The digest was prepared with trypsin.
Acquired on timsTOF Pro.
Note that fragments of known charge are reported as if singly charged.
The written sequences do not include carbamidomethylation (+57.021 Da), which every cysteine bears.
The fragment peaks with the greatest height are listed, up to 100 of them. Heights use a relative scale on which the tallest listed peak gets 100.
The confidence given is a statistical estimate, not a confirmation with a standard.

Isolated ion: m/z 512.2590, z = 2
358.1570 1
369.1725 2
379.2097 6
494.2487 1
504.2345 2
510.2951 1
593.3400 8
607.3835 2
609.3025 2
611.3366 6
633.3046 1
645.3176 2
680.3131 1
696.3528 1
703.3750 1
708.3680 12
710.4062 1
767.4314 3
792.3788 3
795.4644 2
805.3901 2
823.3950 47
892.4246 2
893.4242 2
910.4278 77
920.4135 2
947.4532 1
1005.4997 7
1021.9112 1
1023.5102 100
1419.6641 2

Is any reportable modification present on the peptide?
Yes. To report: hydroxyisobutyrylation on K5.

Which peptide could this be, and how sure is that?
ISDDK[+86.0368]FGR, very likely

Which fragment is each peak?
{"379.2097": "y3", "593.3400": "y4", "708.3680": "y5", "823.3950": "y6", "910.4278": "y7", "792.3788": "b6", "805.3901": "y6-H2O", "892.4246": "y7-H2O", "1023.5102": "prec", "893.4242": "y7-H2O isotope"}

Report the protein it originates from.
Coatomer subunit delta (Arcn1, Q5XJY5), residues 305 to 312.

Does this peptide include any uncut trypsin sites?
Count: 0.